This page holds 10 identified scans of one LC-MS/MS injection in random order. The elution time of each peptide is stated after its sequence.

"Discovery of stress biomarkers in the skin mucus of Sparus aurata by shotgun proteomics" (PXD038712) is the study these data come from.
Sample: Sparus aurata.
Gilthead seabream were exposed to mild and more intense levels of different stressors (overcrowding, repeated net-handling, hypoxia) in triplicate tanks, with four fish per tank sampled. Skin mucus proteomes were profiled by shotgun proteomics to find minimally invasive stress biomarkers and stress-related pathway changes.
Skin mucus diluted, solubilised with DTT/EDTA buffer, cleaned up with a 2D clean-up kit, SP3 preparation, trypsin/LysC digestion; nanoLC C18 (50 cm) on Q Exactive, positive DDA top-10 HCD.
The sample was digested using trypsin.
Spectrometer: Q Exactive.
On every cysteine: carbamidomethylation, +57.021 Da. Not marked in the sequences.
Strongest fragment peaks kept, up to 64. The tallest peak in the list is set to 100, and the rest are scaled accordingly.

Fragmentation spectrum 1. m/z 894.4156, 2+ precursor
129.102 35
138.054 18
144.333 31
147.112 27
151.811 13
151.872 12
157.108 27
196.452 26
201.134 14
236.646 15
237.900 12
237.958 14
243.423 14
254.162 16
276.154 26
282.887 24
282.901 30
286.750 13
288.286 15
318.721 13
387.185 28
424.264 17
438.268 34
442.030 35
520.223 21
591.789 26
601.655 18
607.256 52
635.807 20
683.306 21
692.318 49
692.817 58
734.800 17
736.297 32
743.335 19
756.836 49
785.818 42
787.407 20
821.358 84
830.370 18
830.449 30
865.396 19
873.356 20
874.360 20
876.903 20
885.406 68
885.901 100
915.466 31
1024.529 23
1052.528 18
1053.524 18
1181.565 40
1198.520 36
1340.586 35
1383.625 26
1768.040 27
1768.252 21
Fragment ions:
147.112: y1 +K
276.154: y2 +E
520.223: y4 +DE
607.256: y5 +S
736.297: y6 +E
873.356: y7 +H
254.162: b2 +RP
424.264: b4 +AV
787.407: b7 +YAE
915.466: b8 +Q
1052.528: b9 +H
1181.565: b10 +E
1383.625: b12 +SD
692.318: b12++
756.836: b13++ +E
821.358: b14++ +E
129.102: y1-H2O
387.185: y3-H2O
683.306: b12-H2O++
1024.529: a9
885.406: precursor-H2O++
885.901: precursor-NH3++
692.817: b12++ iso1
874.360: y7 iso1
1053.524: b9 iso1
Rank 1: RPAVYAEQHESDEEK, 99%
Recorded at 23.9 min

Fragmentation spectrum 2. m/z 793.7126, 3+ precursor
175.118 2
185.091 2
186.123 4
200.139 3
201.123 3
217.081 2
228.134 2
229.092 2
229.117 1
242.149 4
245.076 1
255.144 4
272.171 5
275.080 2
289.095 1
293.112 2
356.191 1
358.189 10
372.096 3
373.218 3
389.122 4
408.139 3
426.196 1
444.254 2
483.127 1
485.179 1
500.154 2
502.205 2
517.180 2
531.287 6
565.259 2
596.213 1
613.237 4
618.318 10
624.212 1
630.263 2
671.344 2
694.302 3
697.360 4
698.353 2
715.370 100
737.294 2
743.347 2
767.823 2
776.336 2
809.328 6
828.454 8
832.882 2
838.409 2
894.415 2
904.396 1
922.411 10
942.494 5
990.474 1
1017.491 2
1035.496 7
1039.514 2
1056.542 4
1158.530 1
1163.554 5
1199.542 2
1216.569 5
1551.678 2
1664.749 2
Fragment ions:
175.118: y1 +R
272.171: y2 +P
373.218: y3 +T
444.254: y4 +A
531.287: y5 +S
618.318: y6 +S
715.370: y7 +P
358.189: y7++
828.454: y8 +L
942.494: y9 +N
1056.542: y10 +N
1216.569: y11 +C
186.123: b2 +GK
565.259: b5 +SEY
694.302: b6 +E
809.328: b7 +D
922.411: b8 +I
1035.496: b9 +L
1163.554: b10 +Q
1551.678: b13 +CNN
776.336: b13++
1664.749: b14 +L
832.882: b14++
356.191: y3-NH3
697.360: y7-H2O
1039.514: y10-NH3
1199.542: y11-NH3
255.144: b3-H2O
904.396: b8-H2O
1017.491: b9-H2O
767.823: b13-NH3++
894.415: a8
185.091: internal PS
200.139: internal NL-CO
201.123: internal DI-CO
217.081: internal SE
228.134: internal NL
229.092: internal NN
229.117: internal DI
242.149: internal LQ
245.076: internal ED
275.080: internal CN
289.095: internal QC
293.112: internal EY
389.122: internal CNN
408.139: internal YED
502.205: internal CNNL
517.180: internal QCNN
Rank 1: GKSEYEDILQCNNLPSSATPR, 99%
Recorded at 86.5 min

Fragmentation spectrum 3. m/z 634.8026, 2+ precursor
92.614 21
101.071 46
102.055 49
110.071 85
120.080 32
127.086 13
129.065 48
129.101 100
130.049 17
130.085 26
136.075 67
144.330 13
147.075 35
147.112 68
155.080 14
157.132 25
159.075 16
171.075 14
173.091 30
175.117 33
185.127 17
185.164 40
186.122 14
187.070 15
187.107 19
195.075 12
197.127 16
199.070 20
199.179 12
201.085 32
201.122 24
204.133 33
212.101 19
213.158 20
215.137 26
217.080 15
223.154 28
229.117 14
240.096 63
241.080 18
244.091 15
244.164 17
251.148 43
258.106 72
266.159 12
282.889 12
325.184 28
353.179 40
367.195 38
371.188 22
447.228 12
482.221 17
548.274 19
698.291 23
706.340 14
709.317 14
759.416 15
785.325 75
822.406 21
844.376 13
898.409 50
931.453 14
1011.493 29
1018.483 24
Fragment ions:
147.112: y1 +K
204.133: y2 +G
367.195: y3 +Y
482.221: y4 +D
698.291: y6 +SE
785.325: y7 +S
898.409: y8 +L
1011.493: y9 +I
258.106: b2 +EQ
371.188: b3 +I
129.101: y1-H2O
130.085: y1-NH3
186.122: y2-H2O
187.107: y2-NH3
240.096: b2-H2O
241.080: b2-NH3
353.179: b3-H2O
102.055: a1
101.071: Q immonium
136.075: Y immonium
Rank 1: EQILSSEDYGK, 99%
Recorded at 45.6 min

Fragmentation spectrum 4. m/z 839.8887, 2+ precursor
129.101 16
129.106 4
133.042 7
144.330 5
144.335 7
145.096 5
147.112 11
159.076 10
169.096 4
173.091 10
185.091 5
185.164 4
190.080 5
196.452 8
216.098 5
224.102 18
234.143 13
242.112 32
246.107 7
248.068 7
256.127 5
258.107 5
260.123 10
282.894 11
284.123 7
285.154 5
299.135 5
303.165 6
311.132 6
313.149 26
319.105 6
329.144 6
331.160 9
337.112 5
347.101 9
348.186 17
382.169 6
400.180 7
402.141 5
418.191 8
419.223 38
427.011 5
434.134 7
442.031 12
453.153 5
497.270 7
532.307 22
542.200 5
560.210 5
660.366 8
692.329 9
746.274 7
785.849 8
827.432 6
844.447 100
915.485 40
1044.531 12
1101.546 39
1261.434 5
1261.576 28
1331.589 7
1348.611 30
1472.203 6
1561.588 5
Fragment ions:
147.112: y1 +K
234.143: y2 +S
348.186: y3 +N
419.223: y4 +A
532.307: y5 +I
660.366: y6 +Q
844.447: y8 +PS
915.485: y9 +A
1044.531: y10 +E
1101.546: y11 +G
1261.576: y12 +C
1348.611: y13 +S
173.091: b2 +AT
260.123: b3 +S
331.160: b4 +A
418.191: b5 +S
1331.589: b14
129.101: y1-H2O
242.112: b3-H2O
313.149: b4-H2O
400.180: b5-H2O
560.210: b6-H2O
746.274: b8-H2O
145.096: a2
303.165: a4
159.076: internal SA
169.096: internal AP
185.091: internal PS
216.098: internal SQ
246.107: internal SAS
248.068: internal SC
256.127: internal APS
258.107: internal GEA
319.105: internal ASC
347.101: internal CGE
434.134: internal SCGE
497.270: internal PSQIA
133.042: C(cam) immonium
Rank 1: ATSASCGEAPSQIANSK, 99%
Recorded at 25.0 min

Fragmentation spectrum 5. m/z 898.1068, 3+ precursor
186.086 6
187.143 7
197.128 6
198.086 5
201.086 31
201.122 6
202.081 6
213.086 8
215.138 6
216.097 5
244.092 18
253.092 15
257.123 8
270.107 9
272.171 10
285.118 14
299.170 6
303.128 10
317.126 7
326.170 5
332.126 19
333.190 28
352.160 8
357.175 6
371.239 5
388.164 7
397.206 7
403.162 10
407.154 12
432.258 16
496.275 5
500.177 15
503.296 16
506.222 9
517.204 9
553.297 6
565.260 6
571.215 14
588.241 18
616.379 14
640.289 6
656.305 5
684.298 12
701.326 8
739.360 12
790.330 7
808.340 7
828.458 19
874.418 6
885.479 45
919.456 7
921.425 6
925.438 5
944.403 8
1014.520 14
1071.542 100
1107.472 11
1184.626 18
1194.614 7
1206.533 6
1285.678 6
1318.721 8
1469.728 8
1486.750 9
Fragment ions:
333.190: y2 +WK
432.258: y3 +V
503.296: y4 +A
616.379: y5 +L
828.458: y7 +PD
885.479: y8 +G
1014.520: y9 +E
1071.542: y10 +G
1184.626: y11 +I
1285.678: y12 +T
1486.750: y14 +SN
874.418: y24+++
201.086: b2 +AE
332.126: b3 +M
403.162: b4 +A
517.204: b5 +N
588.241: b6 +A
701.326: b7 +I
944.403: b9 +DQ
1107.472: b10 +Y
1206.533: b11 +V
1469.728: y14-NH3
500.177: b5-NH3
571.215: b6-NH3
684.298: b7-NH3
186.086: internal AN
187.143: internal TI-CO
197.128: internal TI-H2O
198.086: internal NT-H2O
202.081: internal SN
213.086: internal PD
215.138: internal TI
216.097: internal NT
244.092: internal DQ
257.123: internal ANA
270.107: internal GPD
285.118: internal SNT-H2O
299.170: internal NAI
303.128: internal SNT
317.126: internal MAN
326.170: internal PDL
357.175: internal IDQ
388.164: internal MANA
397.206: internal PDLA
407.154: internal DQY
496.275: internal PDLAV
506.222: internal DQYV
Rank 1: AEMANAIDQYVSNTIGEGPDLAVWK, 99%
Recorded at 146.4 min

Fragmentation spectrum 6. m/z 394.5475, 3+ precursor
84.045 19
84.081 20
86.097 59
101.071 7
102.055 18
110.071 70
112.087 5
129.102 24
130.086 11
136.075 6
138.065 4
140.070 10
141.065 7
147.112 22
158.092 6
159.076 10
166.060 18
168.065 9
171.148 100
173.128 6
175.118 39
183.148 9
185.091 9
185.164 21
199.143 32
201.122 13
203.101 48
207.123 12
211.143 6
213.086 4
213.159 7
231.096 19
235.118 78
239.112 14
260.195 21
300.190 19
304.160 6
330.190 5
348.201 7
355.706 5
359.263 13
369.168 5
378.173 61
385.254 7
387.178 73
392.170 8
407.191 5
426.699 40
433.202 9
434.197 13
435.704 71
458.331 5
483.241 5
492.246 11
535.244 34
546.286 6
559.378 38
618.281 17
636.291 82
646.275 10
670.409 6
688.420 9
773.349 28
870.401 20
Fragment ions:
175.118: y1 +R
434.197: y4 +GSD
535.244: y5 +T
636.291: y6 +T
773.349: y7 +H
387.178: y7++
870.401: y8 +P
435.704: y8++
492.246: y9++ +L
199.143: b2 +VV
158.092: y1-NH3
618.281: y6-H2O
378.173: y7-H2O++
426.699: y8-H2O++
483.241: y9-H2O++
171.148: a2
141.065: internal TG-H2O
159.076: internal TG
183.148: internal LP-CO
185.091: internal TT-H2O
185.164: internal VL-CO
203.101: internal TT
207.123: internal PH-CO
211.143: internal LP
213.159: internal VL
235.118: internal PH
239.112: internal HT
348.201: internal LPH
86.097: L/I immonium
110.071: H immonium
112.087: R-NH3 immonium
Rank 1: VVLPHTTGSDR, 99%
Recorded at 25.7 min

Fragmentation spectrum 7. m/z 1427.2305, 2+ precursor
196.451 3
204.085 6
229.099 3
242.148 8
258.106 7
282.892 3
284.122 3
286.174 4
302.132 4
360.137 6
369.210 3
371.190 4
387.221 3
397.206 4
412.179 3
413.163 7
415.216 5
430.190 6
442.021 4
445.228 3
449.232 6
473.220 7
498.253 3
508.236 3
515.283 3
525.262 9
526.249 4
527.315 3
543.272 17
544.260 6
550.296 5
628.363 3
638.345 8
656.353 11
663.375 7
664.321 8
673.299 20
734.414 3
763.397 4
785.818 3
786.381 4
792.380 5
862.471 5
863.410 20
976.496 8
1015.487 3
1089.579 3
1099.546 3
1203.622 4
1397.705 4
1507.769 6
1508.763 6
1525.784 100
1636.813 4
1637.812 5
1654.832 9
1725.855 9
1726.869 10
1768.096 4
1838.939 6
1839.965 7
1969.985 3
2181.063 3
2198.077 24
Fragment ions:
449.232: y5
664.321: y7 +SQ
792.380: y8 +Q
863.410: y9 +A
976.496: y10 +I
1089.579: y11 +L
1203.622: y12 +N
1525.784: y15 +PPQ
763.397: y15++
1654.832: y16 +E
1725.855: y17 +A
1838.939: y18 +L
1969.985: y19 +M
2198.077: y21 +PM
1099.546: y21++
242.148: b2 +IQ
371.190: b3 +E
543.272: b5 +TA
656.353: b6 +L
1015.487: b9 +PMM
1507.769: y15-H2O
1508.763: y15-NH3
1636.813: y16-H2O
1637.812: y16-NH3
2181.063: y21-NH3
525.262: b5-H2O
526.249: b5-NH3
638.345: b6-H2O
628.363: a6
229.099: internal PM
258.106: internal QE
284.122: internal ETA-H2O
286.174: internal TAL
302.132: internal ETA
360.137: internal PMM
415.216: internal ETAL
430.190: internal QETA
473.220: internal LPMM
544.260: internal PMMLA
550.296: internal PPQNL
663.375: internal PPQNLI
673.299: internal PMMLAE
1726.869: y17 iso1
Rank 1: IQETALPMMLAEPPQNLIAQSQSGTGK, 99%
Recorded at 142.1 min

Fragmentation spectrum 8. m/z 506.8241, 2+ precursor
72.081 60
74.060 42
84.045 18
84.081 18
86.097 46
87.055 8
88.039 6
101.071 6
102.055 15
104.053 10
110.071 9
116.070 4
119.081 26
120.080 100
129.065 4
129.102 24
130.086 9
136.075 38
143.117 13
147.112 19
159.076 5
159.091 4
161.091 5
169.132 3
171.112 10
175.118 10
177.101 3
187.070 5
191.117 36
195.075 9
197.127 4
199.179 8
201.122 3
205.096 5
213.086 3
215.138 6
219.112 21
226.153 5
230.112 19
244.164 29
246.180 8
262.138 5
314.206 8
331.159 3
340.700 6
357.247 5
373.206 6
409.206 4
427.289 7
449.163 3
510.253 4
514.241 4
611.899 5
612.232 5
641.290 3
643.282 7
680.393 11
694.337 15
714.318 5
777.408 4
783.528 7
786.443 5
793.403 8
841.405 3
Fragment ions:
147.112: y1 +K
244.164: y2 +P
357.247: y3 +L
783.528: y7
230.112: b2 +TQ
331.159: b3 +T
129.102: y1-H2O
130.086: y1-NH3
226.153: y2-H2O
213.086: b2-NH3
74.060: a1
314.206: internal TLV
427.289: internal TLVL
72.081: V immonium
84.045: Q-NH3 immonium
84.081: K-NH3 immonium
86.097: L/I immonium
101.071: Q immonium
Rank 1: TQTLVLLPK, 99%
Recorded at 78.1 min

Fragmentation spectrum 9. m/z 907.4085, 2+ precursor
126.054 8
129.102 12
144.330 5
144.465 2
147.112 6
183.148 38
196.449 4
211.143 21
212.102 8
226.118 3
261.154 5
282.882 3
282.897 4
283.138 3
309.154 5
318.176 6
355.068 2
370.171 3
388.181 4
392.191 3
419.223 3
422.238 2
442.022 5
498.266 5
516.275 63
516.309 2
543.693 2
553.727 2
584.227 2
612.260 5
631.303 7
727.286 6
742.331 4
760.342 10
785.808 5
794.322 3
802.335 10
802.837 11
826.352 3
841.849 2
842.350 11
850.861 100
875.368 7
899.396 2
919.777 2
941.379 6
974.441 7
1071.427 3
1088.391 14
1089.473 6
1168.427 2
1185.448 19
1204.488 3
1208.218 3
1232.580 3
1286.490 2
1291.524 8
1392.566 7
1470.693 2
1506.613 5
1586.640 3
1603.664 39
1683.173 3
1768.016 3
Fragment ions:
147.112: y1 +K
261.154: y2 +N
318.176: y3 +G
419.223: y4 +T
516.275: y5 +P
631.303: y6 +D
760.342: y7 +E
875.368: y8 +D
974.441: y9 +V
1089.473: y10 +D
1204.488: y11 +D
1291.524: y12 +S
1392.566: y13 +T
1506.613: y14 +N
1603.664: y15 +P
802.335: y15++
850.861: y16++ +P
211.143: b2 +LP
422.238: b4 +PN
129.102: y1-H2O
498.266: y5-H2O
742.331: y7-H2O
1586.640: y15-NH3
841.849: y16-H2O++
842.350: y16-NH3++
183.148: a2
212.102: internal PN
309.154: internal PPN
370.171: internal PTGN
612.260: internal PPNTSD
802.837: y15++ iso1
Rank 1: LPPNTSDDVDEDPTGNK, 99%
Recorded at 40.4 min

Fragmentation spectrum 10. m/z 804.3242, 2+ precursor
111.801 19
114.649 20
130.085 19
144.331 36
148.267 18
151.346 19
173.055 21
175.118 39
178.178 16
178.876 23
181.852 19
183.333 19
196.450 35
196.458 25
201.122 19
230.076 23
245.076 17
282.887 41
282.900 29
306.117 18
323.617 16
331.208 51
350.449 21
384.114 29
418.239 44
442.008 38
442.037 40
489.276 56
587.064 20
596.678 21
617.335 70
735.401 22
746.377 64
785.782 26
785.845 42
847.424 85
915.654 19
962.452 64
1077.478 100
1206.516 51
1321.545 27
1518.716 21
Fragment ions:
175.118: y1 +R
331.208: y3 +GV
418.239: y4 +S
489.276: y5 +A
617.335: y6 +Q
746.377: y7 +E
847.424: y8 +T
962.452: y9 +D
1077.478: y10 +D
1206.516: y11 +E
1321.545: y12 +D
230.076: b3 +GGD
384.114: b5-H2O
173.055: internal GD
245.076: internal DE
Rank 1: GGDGDEDDTEQASGVR, 99%
Recorded at 21.1 min